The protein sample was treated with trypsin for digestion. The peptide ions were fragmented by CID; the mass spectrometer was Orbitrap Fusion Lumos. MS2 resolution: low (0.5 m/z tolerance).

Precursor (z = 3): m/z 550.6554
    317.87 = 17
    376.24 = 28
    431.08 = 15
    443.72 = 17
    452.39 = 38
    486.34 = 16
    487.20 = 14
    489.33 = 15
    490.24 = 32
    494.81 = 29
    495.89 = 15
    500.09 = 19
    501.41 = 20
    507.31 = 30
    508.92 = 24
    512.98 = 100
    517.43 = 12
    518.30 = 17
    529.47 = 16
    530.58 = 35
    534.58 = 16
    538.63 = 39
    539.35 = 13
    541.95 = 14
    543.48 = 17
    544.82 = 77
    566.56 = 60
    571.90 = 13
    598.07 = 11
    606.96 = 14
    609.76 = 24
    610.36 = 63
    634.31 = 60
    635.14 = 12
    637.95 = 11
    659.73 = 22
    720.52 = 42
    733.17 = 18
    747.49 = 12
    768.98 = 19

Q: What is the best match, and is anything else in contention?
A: LPNLTHLNLSGNK[+229.1629] [secure, 99%]

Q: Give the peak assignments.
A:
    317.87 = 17 [y4++]
    376.24 = 28 [y1]
    431.08 = 15 [?]
    443.72 = 17 [?]
    452.39 = 38 [b8++]
    486.34 = 16 [?]
    487.20 = 14 [?]
    489.33 = 15 [?]
    490.24 = 32 [y2]
    494.81 = 29 [?]
    495.89 = 15 [?]
    500.09 = 19 [?]
    501.41 = 20 [?]
    507.31 = 30 [?]
    508.92 = 24 [b9++]
    512.98 = 100 [y12+++]
    517.43 = 12 [?]
    518.30 = 17 [?]
    529.47 = 16 [?]
    530.58 = 35 [?]
    534.58 = 16 [?]
    538.63 = 39 [?]
    539.35 = 13 [b5]
    541.95 = 14 [?]
    543.48 = 17 [?]
    544.82 = 77 [prec-H2O+++]
    566.56 = 60 [?]
    571.90 = 13 [?]
    598.07 = 11 [?]
    606.96 = 14 [y9++]
    609.76 = 24 [?]
    610.36 = 63 [?]
    634.31 = 60 [y4]
    635.14 = 12 [y4 iso1]
    637.95 = 11 [b12++]
    659.73 = 22 [?]
    720.52 = 42 [y11++]
    733.17 = 18 [?]
    747.49 = 12 [y5]
    768.98 = 19 [y12++]

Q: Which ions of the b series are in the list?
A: b5, b8, b9 and b12.

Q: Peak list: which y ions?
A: y1, y2, y4, y5, y9, y11 and y12.

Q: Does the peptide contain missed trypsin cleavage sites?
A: No, none.

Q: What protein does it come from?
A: Acidic leucine-rich nuclear phosphoprotein 32 family member B (ANP32B, Q92688), residues 87 to 99.